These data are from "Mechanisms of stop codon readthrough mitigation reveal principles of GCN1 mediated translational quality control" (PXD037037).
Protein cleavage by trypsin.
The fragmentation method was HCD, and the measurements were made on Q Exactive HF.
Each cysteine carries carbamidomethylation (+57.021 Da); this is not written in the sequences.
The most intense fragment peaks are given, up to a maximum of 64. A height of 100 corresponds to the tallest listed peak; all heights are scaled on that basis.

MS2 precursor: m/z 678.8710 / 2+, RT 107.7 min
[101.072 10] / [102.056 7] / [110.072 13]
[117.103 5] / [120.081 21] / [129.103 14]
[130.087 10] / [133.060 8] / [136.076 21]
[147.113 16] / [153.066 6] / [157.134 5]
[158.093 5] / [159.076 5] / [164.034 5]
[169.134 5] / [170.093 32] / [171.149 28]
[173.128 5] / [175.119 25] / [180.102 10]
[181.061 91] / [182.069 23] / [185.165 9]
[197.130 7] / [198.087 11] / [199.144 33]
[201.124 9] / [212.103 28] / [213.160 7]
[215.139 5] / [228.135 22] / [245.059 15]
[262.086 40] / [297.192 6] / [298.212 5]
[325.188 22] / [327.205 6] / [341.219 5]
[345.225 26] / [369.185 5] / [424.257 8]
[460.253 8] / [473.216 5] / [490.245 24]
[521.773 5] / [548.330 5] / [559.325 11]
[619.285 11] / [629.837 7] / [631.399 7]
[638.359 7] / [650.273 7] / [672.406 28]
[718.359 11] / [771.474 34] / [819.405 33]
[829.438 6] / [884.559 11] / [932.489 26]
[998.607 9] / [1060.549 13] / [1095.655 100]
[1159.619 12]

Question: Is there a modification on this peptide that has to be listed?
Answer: Yes, record oxidation on M2.

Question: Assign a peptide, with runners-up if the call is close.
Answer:
1. NM[Oxidation]PNIVLVDAVR, 0.99

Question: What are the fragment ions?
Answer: 175.119 (y1) | 345.225 (y3) | 460.253 (y4) | 559.325 (y5) | 672.406 (y6) | 771.474 (y7) | 884.559 (y8) | 998.607 (y9) | 1095.655 (y10) | 548.330 (y10 2+) | 262.086 (b2) | 158.093 (y1-NH3) | 198.087 (b2-CH4SO) | 245.059 (b2-NH3) | 325.188 (int(PNI)) | 327.205 (int(NIV)) | 424.257 (int(PNIV))
Probably co-isolated: VVVQLTVEPMSR, charge 2, m/z 679.38; its peaks: 199.144 (b2) | 298.212 (b3) | 490.245 (y4) | 619.285 (y5) | 718.359 (y6) | 819.405 (y7) | 932.489 (y8) | 1060.549 (y9) | 1159.619 (y10)